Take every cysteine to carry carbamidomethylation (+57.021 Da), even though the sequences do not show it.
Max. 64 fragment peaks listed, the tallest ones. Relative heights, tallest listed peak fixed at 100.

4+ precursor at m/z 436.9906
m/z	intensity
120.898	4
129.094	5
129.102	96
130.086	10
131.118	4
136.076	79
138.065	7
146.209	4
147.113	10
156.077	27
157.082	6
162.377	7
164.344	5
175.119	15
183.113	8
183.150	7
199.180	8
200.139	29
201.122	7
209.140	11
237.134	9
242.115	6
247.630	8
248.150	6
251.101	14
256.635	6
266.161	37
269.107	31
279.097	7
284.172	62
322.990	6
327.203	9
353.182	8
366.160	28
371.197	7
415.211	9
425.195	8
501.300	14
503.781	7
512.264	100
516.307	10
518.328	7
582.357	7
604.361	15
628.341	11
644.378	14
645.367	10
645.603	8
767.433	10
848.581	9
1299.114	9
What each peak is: 129.102 y1-H2O, 130.086 y1-NH3, 136.076 imm(Y), 147.113 y1, 256.635 y4^2, 266.161 y2-H2O, 284.172 y2, 366.160 internal PMH, 415.211 y3, 501.300 b5, 503.781 b9^2, 512.264 y4
Matches:
* KSATLKVDYNLPMHK, probability 90%
Theoretical neutral mass: 1743.9342 Da
Precursor error: -0.5 ppm
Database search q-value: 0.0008
Measured neutral mass: 1743.933 Da

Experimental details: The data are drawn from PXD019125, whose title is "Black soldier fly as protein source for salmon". Organism: Salmo salar. The sample: material: skin mucus; time: 7 weeks of feeding. Enzyme: trypsin. These are HCD spectra acquired on Q Exactive.